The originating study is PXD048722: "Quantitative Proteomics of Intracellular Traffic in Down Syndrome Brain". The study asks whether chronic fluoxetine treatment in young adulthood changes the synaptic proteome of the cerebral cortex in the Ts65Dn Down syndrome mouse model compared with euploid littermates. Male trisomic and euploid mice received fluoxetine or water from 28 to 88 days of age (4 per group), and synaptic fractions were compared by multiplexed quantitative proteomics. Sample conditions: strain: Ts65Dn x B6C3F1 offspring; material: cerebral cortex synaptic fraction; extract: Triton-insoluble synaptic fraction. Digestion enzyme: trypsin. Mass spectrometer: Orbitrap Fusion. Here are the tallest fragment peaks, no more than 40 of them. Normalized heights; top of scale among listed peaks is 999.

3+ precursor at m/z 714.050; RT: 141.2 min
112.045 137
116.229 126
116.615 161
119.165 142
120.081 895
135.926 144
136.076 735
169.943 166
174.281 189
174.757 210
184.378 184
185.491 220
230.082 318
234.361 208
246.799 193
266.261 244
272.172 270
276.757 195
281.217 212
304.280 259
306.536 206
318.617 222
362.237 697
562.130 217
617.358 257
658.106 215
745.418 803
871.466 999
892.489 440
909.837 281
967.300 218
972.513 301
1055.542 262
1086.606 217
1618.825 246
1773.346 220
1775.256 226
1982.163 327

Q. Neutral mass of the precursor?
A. Multiplying (m/z − 1.00728) by 3 gives a neutral mass of 2139.128 Da.

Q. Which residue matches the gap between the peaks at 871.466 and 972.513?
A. Gap 101.047: threonine (T), residue mass 101.048.

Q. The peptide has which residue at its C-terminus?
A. The residue is arginine (R).

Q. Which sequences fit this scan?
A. {"(tmtpro)-GPASQFYITPNTSLSPR": "99%"}

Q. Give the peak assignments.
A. y2 at 272.17, y8 at 871.47, y9 at 972.51, b1 at 362.24, b4 at 617.36, b5 at 745.42, b6 at 892.49, b7 at 1055.54, imm F at 120.08, imm Y at 136.08

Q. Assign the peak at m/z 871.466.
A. m/z 871.466 is identified as y8, representing the last 8 residues (PNTSLSPR), charge 1+.

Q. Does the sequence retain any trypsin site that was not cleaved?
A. Zero missed sites.

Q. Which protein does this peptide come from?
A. YLP motif-containing protein 1 (Ylpm1, D3YWX2), residues 810 to 826.

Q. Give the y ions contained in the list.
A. y2, y8 and y9.